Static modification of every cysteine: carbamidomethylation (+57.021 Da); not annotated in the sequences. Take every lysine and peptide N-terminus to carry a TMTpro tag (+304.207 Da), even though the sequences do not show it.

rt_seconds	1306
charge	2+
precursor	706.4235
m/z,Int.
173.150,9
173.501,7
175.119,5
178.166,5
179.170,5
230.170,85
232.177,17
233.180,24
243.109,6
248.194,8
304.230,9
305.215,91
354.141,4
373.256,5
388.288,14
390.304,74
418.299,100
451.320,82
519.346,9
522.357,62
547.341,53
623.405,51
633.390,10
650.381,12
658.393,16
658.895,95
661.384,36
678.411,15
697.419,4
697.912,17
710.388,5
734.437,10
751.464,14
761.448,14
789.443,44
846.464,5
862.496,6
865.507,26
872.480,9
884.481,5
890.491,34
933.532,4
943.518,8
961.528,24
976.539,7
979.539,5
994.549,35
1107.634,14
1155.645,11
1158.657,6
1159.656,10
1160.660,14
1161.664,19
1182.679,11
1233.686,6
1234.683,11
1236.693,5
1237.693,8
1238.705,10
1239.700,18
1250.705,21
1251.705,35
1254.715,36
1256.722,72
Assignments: 243.109 is int(NQ), 305.215 is intact tag, 390.304 is a1, 418.299 is b1, 451.320 is y1, 519.346 is a2, 522.357 is y2, 547.341 is b2, 623.405 is y3, 633.390 is a3, 661.384 is b3, 697.419 is precursor-H2O²⁺, 697.912 is precursor-NH3²⁺, 734.437 is y4-NH3, 751.464 is y4, 761.448 is a4, 789.443 is b4, 862.496 is a5, 865.507 is y5, 872.480 is b5-H2O, 890.491 is b5, 933.532 is a6, 943.518 is b6-H2O, 961.528 is b6, 976.539 is y6-H2O, 994.549 is y6
Interpretation: IENQTAK
P(correct): 98%
Other contenders: none close
Formula: C49[13C]14H108N12[15N]4O19; Mass error: -0.2 ppm; Share of listed intensity explained: 56%; Bond coverage: 6 of 6; Neutral mass: 1410.832 Da; Stretches of unproven order: none

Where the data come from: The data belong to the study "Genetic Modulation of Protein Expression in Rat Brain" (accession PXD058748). The sample is from Rattus norvegicus. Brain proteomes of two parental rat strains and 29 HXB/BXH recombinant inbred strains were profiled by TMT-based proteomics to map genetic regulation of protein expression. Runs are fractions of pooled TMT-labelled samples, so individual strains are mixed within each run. The sample: material: whole brain. enzyme=trypsin. MS/MS on Orbitrap Fusion, fragmentation by HCD.